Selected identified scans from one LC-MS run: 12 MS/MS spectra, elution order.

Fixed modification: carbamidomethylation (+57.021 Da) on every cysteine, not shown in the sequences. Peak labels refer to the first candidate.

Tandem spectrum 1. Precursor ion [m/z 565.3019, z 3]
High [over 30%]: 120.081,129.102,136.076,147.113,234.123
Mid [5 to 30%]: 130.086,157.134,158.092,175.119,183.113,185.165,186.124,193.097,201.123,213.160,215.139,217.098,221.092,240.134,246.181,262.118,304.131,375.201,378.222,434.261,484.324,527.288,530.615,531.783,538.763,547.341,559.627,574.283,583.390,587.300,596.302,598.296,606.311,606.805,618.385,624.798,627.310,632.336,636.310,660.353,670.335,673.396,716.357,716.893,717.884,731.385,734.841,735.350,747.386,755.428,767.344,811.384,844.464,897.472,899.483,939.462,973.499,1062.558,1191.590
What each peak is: {"y1 +K": 147.113, "y2 +V": 246.181, "y4 +TS": 434.261, "y5 +I": 547.341, "y6 +A": 618.385, "y7 +H": 755.428, "y7^2": 378.222, "y9 +GS": 899.483, "y10 +Y": 1062.558, "y10^2": 531.783, "y11 +E": 1191.590, "y11^2": 596.302, "y12^2 +K": 660.353, "y13^2 +L": 716.893, "y14^3 +F": 527.288, "b2 +NF": 262.118, "b3 +L": 375.201, "b5 +KE": 632.336, "b8 +YGS": 939.462, "b9^2 +H": 538.763, "b10^2 +A": 574.283, "y1-H2O": 129.102, "y1-NH3": 130.086, "y11-H2O^2": 587.300, "b13-NH3^2": 716.357, "a2": 234.123, "parent-NH3^3": 559.627, "YG-CO internal": 193.097, "IT internal": 215.139, "YG internal": 221.092, "Imm-F": 120.081, "Imm-Y": 136.076}
Match: NFLKEYGSHAITSVK
Probability: 0.99

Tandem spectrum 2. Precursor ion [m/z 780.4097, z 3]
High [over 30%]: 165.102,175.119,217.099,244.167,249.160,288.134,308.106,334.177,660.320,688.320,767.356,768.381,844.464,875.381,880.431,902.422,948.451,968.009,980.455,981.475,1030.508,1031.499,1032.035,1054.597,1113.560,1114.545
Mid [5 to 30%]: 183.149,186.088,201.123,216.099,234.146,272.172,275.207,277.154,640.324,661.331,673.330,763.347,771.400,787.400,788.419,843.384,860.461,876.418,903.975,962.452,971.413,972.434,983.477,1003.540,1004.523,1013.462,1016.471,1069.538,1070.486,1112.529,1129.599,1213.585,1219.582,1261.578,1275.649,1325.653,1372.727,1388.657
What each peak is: {"y6": 660.320, "y7 +K": 788.419, "y10 +VEI": 1129.599, "y12 +DK": 1372.727, "y15^2 +ALY": 860.461, "y16^2 +S": 903.975, "y18^2 +GA": 968.009, "y19^2 +A": 1003.540, "y20^2 +G": 1032.035, "y21^2 +Y": 1113.560, "b2 +IY": 277.154, "b3 +G": 334.177, "b8-H2O": 673.330, "a2": 249.160, "GAG internal": 186.088, "GAS internal": 216.099}
Match: IYGAGASALYDKVEIKPSDVDK
Probability: 0.90

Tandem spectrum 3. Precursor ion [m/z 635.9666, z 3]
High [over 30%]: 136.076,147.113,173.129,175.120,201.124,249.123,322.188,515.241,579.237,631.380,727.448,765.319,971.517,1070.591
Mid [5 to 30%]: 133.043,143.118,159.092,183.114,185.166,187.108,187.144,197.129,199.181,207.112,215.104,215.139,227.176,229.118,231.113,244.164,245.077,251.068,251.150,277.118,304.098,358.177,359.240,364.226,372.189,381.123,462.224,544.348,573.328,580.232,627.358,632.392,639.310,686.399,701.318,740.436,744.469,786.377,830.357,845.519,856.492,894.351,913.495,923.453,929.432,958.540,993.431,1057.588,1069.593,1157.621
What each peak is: {"y1 +K": 147.113, "y4^2 +VQI": 244.164, "y5 +G": 544.348, "y6 +S": 631.380, "y7 +L": 744.469, "y8 +T": 845.519, "b3 +CGY": 381.123, "y7-NH3": 727.448, "y7-NH3^2": 364.226, "a1": 133.043, "SGVQ internal": 372.189, "Imm-Y": 136.076}
Match: CGYVCNSGYTLSGVQIK
Probability: 0.90
Looks chimeric with: LSVDEPTGIALR [z=2] - y1 175.120, b2 201.124, y3 359.240, y8 856.492, y9 971.517, y10 1070.591, y11 1157.621

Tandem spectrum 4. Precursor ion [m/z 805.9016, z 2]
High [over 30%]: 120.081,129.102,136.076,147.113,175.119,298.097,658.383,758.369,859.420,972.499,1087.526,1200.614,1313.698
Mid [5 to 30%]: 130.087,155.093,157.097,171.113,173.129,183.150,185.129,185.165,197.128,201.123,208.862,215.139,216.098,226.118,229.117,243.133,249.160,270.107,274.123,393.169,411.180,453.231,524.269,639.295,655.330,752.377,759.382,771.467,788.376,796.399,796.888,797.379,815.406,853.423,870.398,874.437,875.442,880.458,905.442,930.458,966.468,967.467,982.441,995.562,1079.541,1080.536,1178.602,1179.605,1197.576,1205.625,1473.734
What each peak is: {"y1 +R": 175.119, "y6": 758.369, "y7 +T": 859.420, "y8 +I": 972.499, "y9 +D": 1087.526, "y10 +L": 1200.614, "y11 +L": 1313.698, "y12 +C": 1473.734, "b2 +HC": 298.097, "b3 +L": 411.180, "b4 +L": 524.269, "b5 +D": 639.295, "b6 +I": 752.377, "b7 +T": 853.423, "b3-H2O": 393.169, "a2": 270.107, "parent-H2O^2": 796.888, "parent-NH3^2": 797.379}
Match: HCLLDITPEEVER
Probability: 0.90

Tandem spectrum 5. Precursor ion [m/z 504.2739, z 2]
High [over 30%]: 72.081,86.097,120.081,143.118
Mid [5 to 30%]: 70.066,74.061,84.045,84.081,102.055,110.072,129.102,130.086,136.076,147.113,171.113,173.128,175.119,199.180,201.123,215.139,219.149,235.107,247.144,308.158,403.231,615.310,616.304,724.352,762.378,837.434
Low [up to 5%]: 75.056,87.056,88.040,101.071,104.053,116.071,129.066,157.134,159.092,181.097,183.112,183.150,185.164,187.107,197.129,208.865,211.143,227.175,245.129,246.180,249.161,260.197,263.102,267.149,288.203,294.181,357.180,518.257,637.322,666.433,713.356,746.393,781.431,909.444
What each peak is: {"y1 +K": 147.113, "y2 +V": 246.180, "y5 +EDF": 637.322, "y6 +S": 724.352, "y7 +L": 837.434, "b2 +GI": 171.113, "b6": 615.310, "b7 +F": 762.378, "y1-H2O": 129.102, "y1-NH3": 130.086, "a2": 143.118, "LS-CO internal": 173.128, "LS-H2O internal": 183.112, "IL-CO internal": 199.180, "LS internal": 201.123, "FV-CO internal": 219.149, "IL internal": 227.175, "DF-CO internal": 235.107, "FV internal": 247.144, "DF internal": 263.102, "Imm-V": 72.081, "Imm-E-H2O": 84.045, "Imm-K-NH3": 84.081, "Imm-L/I": 86.097, "Imm-D": 88.040, "Imm-E": 102.055, "Imm-F": 120.081}
Match: GILSEDFVK
Probability: 0.99

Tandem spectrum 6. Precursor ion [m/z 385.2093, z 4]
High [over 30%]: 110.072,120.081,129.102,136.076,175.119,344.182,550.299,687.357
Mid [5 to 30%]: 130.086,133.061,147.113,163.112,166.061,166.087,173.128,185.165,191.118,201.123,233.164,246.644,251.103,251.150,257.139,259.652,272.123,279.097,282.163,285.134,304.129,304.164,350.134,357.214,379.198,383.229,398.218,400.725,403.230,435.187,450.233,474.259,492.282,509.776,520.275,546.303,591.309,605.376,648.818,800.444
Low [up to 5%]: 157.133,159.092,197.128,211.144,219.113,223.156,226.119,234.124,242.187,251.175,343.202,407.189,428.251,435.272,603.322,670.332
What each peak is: {"y1 +R": 175.119, "y2 +E": 304.164, "y3 +V": 403.230, "y4 +F": 550.299, "y5 +H": 687.357, "y5^2": 344.182, "y6 +I": 800.444, "y6^2": 400.725, "y7^2 +F": 474.259, "y8^2 +A": 509.776, "y10^2 +DY": 648.818, "b2 +LK": 242.187, "b3 +D": 357.214, "b4 +Y": 520.275, "b5 +A": 591.309, "b9^3": 379.198, "y5-NH3": 670.332, "a4": 492.282, "AF-CO internal": 191.118, "AF internal": 219.113, "IH-CO internal": 223.156, "DY-CO internal": 251.103, "IH internal": 251.150, "HF-CO internal": 257.139, "DY internal": 279.097, "HF internal": 285.134, "DYA internal": 350.134, "FIH internal": 398.218, "KDY internal": 407.189, "Imm-H": 110.072, "Imm-F": 120.081, "Imm-Y": 136.076}
Match: LKDYAFIHFVER
Probability: 0.99

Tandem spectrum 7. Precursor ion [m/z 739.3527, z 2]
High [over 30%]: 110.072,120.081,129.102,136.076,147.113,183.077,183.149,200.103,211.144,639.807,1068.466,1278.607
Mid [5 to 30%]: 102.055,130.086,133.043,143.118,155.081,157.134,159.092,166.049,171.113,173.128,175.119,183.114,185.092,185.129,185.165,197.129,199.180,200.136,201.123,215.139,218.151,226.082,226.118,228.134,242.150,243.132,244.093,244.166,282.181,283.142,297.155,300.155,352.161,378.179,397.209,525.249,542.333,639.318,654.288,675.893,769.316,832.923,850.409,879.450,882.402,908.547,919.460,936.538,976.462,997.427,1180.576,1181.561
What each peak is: {"y1 +K": 147.113, "y2 +A": 218.151, "y3 +C": 378.179, "y4 +F": 525.249, "y5 +E": 654.288, "y6 +D": 769.316, "y7 +I": 882.402, "y8 +D": 997.427, "y9 +A": 1068.466, "y10 +L": 1181.561, "y11 +P": 1278.607, "y11^2": 639.807, "b2 +AQ": 200.103, "b3 +P": 297.155, "y1-H2O": 129.102, "y1-NH3": 130.086, "y2-NH3": 201.123, "b2-NH3": 183.077, "PLA internal": 282.181, "LAD internal": 300.155, "PLAD internal": 397.209, "Imm-E": 102.055, "Imm-F": 120.081, "Imm-C(cam)": 133.043}
Match: AQPLADIDEFCAK
Probability: 0.99

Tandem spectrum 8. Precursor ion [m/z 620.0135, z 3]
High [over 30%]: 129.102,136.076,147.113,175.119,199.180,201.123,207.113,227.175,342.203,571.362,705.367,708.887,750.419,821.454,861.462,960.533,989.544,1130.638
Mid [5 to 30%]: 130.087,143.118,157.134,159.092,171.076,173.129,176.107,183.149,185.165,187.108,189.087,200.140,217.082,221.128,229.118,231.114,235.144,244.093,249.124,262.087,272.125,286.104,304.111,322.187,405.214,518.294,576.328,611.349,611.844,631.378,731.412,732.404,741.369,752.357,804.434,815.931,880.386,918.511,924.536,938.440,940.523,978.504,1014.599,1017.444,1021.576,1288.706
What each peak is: {"y1 +R": 175.119, "y4 +LCK": 576.328, "y5 +E": 705.367, "y6 +V": 804.434, "y7 +G": 861.462, "y8 +V": 960.533, "y10 +GL": 1130.638, "y12 +GT": 1288.706, "y14^2 +GA": 708.887, "y16^2 +DV": 815.931, "b2 +IL": 227.175, "b3 +D": 342.203, "a2": 199.180, "DVG internal": 272.125}
Match: ILDVGAGTGLVGVELCKR as its M+1 isotope
Probability: 0.90

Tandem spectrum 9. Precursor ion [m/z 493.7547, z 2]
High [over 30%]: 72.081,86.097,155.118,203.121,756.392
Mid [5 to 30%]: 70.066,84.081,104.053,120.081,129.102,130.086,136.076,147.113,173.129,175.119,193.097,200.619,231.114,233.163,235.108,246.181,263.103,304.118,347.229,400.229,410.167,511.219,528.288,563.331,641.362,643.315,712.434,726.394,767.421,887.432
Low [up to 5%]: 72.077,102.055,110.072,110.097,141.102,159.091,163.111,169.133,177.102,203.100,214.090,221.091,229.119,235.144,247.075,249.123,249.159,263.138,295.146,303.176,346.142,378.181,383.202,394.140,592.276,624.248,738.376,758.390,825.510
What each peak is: {"y1 +K": 147.113, "y2 +V": 246.181, "y3 +T": 347.229, "y5 +FF": 641.362, "y6 +D": 756.392, "y7 +M": 887.432, "b2 +VM": 231.114, "b3 +D": 346.142, "y1-H2O": 129.102, "y1-NH3": 130.086, "y6-H2O": 738.376, "a2": 203.121, "DF-CO internal": 235.108, "MD internal": 247.075, "FT internal": 249.123, "DF internal": 263.103, "FF internal": 295.146, "MDF internal": 394.140, "DFF internal": 410.167, "DFFT internal": 511.219, "Imm-V": 72.081, "Imm-K-NH3": 84.081, "Imm-M": 104.053, "Imm-F": 120.081}
Match: VMDFFTVK
Probability: 0.99

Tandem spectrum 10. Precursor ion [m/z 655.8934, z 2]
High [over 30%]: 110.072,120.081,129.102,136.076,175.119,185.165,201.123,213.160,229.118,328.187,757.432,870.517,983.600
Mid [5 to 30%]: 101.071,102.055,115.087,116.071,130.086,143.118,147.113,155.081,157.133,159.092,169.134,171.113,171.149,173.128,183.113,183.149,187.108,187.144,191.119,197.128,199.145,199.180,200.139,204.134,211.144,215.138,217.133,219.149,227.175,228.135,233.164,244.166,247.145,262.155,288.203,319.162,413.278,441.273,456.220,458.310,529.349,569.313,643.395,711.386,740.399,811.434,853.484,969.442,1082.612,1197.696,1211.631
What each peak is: {"y1 +R": 175.119, "y2 +L": 288.203, "y4 +GI": 458.310, "y5 +A": 529.349, "y6 +N": 643.395, "y7 +N": 757.432, "y8 +I": 870.517, "y9 +L": 983.600, "y11 +DV": 1197.696, "b2 +ID": 229.118, "b3 +V": 328.187, "b4 +L": 441.273, "b8": 853.484, "y7-NH3": 740.399, "a2": 201.123, "a4": 413.278}
Match: IDVLINNAGILR
Probability: 0.99

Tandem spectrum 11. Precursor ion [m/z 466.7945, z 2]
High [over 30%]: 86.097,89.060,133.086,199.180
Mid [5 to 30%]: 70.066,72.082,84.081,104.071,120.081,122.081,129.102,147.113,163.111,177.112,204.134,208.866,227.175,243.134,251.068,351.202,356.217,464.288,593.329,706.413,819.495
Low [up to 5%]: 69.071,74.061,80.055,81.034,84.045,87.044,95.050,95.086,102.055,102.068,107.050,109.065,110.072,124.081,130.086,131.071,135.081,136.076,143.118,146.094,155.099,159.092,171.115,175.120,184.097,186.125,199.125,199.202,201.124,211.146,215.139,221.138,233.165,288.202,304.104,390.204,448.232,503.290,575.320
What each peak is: {"y1 +K": 147.113, "y2 +G": 204.134, "y3 +F": 351.202, "y4 +I": 464.288, "y5 +E": 593.329, "y6 +L": 706.413, "y7 +L": 819.495, "b2 +LL": 227.175, "y1-H2O": 129.102, "y1-NH3": 130.086, "y2-H2O": 186.125, "y5-H2O": 575.320, "a2": 199.180, "LE-CO internal": 215.139, "LE internal": 243.134, "LLE internal": 356.217, "EIF internal": 390.204, "LEIF internal": 503.290, "Imm-E-H2O": 84.045, "Imm-K-NH3": 84.081, "Imm-L/I": 86.097, "Imm-E": 102.055, "Imm-F": 120.081}
Match: LLLEIFGK
Probability: 0.99

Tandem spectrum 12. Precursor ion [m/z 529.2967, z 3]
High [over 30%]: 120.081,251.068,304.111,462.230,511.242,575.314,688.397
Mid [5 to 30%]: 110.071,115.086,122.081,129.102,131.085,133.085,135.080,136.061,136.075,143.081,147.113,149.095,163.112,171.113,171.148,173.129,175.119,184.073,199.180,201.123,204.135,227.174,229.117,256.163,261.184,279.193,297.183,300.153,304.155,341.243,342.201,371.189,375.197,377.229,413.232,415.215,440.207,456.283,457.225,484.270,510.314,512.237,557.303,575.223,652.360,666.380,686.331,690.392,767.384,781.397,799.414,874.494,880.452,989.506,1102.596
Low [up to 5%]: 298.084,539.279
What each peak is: {"y1 +R": 175.119, "y2 +E": 304.155, "y3 +A": 375.197, "y4 +S": 462.230, "y5 +L": 575.314, "y6 +L": 688.397, "y8 +SV": 874.494, "y9 +D": 989.506, "y10 +L": 1102.596, "b2 +AA": 143.081, "b3 +L": 256.163, "b4 +D": 371.189, "b5 +I": 484.270, "b8 +LDS": 799.414, "y5-H2O": 557.303, "b8-H2O": 781.397, "a2": 115.086, "ALD internal": 300.153, "LDI internal": 342.201, "LDSV internal": 415.215, "DILD internal": 457.225}
Match: AALDILDSVLLSAER
Probability: 0.99

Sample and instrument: Taxon: Pocillopora acuta. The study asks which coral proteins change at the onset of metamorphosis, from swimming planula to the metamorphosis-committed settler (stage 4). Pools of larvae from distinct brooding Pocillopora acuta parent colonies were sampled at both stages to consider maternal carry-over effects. Pools of 10 larvae extracted with TFA and neutralised with Tris, reduced (TCEP), alkylated (chloroacetamide), trypsin-digested and C18-desalted. NanoLC on CSH C18 with a 45 min gradient, Q Exactive HF, positive ESI, Top20 DDA. The proteins underwent trypsin digestion. Fragment spectra were generated by HCD and measured on Q Exactive HF.